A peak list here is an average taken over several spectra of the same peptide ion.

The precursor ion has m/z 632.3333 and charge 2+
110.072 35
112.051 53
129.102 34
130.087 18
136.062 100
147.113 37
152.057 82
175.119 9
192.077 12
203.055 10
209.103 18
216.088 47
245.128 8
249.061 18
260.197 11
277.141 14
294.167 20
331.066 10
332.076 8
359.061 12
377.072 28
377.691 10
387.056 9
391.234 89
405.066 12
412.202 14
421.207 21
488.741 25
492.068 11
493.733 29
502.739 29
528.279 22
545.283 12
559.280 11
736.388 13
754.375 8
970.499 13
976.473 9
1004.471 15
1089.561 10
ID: HRPHPESYIK (99%)
Mods: none
Molecular formula: C57H86N18O15
Calculated monoisotopic mass: 1262.6520 Da
Bond coverage: 6 of 9
Residues the ladder does not order: H1-R2, P3-H4, P5-E6
Peak identities:
110.072 35 imm(H)
112.051 53 ?
129.102 34 y1-H2O
130.087 18 y1-NH3
136.062 100 ?
147.113 37 y1
152.057 82 ?
175.119 9 ?
192.077 12 ?
203.055 10 ?
209.103 18 ?
216.088 47 ?
245.128 8 ?
249.061 18 ?
260.197 11 y2
277.141 14 b2-NH3
294.167 20 b2
331.066 10 ?
332.076 8 ?
359.061 12 ?
377.072 28 ?
377.691 10 b6++
387.056 9 ?
391.234 89 ?
405.066 12 ?
412.202 14 b7-H2O++
421.207 21 b7++
488.741 25 ?
492.068 11 ?
493.733 29 b8-H2O++
502.739 29 b8++
528.279 22 b4
545.283 12 ?
559.280 11 b9++
736.388 13 y6
754.375 8 b6
970.499 13 y8
976.473 9 a8
1004.471 15 b8
1089.561 10 ?

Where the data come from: In terms of species, the sample is from Escherichia coli. The fragments were produced by HCD.